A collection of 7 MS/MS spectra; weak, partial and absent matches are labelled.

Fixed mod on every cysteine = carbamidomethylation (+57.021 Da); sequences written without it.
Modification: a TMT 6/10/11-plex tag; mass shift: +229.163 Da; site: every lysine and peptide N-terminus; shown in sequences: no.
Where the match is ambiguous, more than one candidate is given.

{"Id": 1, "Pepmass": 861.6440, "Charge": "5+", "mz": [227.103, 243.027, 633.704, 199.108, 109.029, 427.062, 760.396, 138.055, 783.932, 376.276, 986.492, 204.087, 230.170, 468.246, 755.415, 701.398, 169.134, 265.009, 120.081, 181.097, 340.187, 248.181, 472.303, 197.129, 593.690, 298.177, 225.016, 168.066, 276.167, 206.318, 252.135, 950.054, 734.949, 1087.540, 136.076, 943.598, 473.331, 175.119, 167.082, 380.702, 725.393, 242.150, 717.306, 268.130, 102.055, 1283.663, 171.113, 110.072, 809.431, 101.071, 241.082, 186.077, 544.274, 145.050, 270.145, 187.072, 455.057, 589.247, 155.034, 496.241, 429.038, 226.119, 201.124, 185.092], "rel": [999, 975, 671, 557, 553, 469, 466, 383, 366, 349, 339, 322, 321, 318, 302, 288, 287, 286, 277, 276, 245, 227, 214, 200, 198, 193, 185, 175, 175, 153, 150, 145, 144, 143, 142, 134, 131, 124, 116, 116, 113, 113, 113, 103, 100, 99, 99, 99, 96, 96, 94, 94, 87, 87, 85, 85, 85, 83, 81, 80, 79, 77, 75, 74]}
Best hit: unassigned
Precursor neutral mass: 4303.184 Da

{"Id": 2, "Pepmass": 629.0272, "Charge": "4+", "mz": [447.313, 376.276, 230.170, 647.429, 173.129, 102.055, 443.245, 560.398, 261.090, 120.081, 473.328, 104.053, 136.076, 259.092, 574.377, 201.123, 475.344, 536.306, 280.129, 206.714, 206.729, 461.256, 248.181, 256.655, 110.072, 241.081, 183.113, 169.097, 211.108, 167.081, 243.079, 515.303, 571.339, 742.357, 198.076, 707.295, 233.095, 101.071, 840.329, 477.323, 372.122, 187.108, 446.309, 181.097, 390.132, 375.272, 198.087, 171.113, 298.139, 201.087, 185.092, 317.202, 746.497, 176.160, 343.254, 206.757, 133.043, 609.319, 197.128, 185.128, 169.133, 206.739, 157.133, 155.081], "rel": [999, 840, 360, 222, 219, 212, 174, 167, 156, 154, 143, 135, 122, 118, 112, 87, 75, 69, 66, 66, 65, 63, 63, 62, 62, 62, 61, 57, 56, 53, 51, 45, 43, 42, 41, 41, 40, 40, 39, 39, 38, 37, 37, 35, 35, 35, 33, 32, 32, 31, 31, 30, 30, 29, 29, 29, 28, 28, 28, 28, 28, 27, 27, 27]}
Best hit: none found
Precursor neutral mass: 2512.080 Da

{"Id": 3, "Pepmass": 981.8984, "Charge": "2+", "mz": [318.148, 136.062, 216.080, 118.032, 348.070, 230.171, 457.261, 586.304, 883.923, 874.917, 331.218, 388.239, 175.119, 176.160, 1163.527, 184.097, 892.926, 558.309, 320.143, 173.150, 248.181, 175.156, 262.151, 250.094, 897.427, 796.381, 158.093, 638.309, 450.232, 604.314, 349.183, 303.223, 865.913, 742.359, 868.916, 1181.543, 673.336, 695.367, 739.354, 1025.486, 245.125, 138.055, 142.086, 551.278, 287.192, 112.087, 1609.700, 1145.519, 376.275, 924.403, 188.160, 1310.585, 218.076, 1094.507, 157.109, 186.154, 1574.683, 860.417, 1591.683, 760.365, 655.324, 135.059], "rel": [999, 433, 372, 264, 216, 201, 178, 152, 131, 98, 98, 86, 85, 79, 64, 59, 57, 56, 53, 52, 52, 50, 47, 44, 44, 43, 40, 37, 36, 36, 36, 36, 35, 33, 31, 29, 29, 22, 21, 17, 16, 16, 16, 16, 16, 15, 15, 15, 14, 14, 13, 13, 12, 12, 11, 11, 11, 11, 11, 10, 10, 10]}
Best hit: TGS[+79.9663]ESS[+79.9663]QTGTSTTSSR 90%
Monoisotopic mass: 1961.7819 Da; Precursor error: +0.2 ppm; Precursor neutral mass: 1961.782 Da; Order not shown by the fragments: S3-S6
Peaks accounted for: 112.087 is Imm-R-NH3, 157.109 is y1-H2O, 158.093 is y1-NH3, 175.119 is y1, 230.171 is intact tag, 245.125 is y2-NH3, 262.151 is y2, 303.223 is a1, 331.218 is b1, 349.183 is y3, 388.239 is b2, 450.232 is y4, 457.261 is b3-H3PO4, 551.278 is y5, 586.304 is b4-H3PO4, 638.309 is y6, 673.336 is b5-H3PO4, 739.354 is y7, 796.381 is y8, 897.427 is y9, 1025.486 is y10, 1094.507 is y11-H3PO4, 1181.543 is y12-H3PO4, 1310.585 is y13-H3PO4

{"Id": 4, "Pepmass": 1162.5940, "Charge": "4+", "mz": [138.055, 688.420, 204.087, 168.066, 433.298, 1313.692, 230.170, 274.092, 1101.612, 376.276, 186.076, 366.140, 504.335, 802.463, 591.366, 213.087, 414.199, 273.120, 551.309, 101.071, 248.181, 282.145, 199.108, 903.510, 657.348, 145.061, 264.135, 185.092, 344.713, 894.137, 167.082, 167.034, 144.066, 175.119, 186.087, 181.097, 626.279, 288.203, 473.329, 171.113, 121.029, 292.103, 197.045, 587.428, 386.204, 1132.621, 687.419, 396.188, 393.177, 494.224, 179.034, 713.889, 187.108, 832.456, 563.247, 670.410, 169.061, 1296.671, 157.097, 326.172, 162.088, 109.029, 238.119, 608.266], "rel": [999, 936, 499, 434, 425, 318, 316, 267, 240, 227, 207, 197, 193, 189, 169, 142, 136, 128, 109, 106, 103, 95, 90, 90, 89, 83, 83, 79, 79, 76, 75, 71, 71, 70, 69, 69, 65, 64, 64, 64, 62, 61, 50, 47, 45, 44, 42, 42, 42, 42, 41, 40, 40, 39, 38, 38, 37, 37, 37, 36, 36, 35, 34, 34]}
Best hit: no peptide assigned
Precursor neutral mass: 4646.347 Da

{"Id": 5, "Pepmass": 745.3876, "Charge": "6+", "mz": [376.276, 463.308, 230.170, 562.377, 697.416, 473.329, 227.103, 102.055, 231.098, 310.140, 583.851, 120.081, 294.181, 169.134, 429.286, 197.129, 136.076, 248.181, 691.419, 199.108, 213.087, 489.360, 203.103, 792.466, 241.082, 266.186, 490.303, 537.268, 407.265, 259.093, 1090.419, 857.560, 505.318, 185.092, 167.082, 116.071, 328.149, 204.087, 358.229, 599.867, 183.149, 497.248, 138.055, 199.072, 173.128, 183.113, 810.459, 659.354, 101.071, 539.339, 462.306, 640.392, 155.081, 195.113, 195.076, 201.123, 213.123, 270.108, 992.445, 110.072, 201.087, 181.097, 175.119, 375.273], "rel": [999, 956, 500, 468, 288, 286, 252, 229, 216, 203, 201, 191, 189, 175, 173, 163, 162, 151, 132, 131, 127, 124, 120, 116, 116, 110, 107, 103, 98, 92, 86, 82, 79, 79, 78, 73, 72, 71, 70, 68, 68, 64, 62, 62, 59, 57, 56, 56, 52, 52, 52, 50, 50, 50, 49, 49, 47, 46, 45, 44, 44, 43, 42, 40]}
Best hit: not identified
Precursor neutral mass: 4466.282 Da

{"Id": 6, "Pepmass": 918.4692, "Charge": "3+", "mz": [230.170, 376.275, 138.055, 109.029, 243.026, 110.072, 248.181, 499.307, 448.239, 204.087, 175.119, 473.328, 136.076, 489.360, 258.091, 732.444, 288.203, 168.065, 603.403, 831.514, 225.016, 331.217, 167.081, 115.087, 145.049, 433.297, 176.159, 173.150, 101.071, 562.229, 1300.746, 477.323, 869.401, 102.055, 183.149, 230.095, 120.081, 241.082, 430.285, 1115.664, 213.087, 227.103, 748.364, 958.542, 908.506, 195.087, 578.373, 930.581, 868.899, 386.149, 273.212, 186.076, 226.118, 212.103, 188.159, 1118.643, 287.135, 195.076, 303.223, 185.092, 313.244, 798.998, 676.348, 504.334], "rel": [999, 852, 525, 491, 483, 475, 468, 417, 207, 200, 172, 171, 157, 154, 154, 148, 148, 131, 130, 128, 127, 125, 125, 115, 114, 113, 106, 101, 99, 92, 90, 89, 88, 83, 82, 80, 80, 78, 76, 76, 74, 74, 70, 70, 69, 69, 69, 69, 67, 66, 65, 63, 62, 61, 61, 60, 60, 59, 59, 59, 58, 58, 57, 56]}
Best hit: not identified
Precursor neutral mass: 2752.386 Da

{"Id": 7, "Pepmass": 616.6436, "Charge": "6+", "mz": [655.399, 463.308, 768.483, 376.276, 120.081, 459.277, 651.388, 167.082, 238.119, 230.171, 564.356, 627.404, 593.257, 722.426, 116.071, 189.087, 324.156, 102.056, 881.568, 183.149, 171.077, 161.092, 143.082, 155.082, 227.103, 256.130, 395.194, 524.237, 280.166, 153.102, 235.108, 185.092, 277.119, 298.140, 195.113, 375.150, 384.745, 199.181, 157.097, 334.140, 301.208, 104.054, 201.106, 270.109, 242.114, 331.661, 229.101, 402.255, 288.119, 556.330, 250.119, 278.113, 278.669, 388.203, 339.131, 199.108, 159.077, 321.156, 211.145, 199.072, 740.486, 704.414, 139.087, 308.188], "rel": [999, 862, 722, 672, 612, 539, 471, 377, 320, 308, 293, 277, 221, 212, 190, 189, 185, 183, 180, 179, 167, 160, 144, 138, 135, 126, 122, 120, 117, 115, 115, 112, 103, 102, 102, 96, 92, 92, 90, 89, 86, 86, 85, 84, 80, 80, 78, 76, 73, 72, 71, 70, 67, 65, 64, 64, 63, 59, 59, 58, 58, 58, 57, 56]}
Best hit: no peptide assigned
Precursor neutral mass: 3693.818 Da

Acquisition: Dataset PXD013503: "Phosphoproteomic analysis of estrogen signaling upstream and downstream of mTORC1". Sampled organism(s): Homo sapiens. Instrument used: Q Exactive.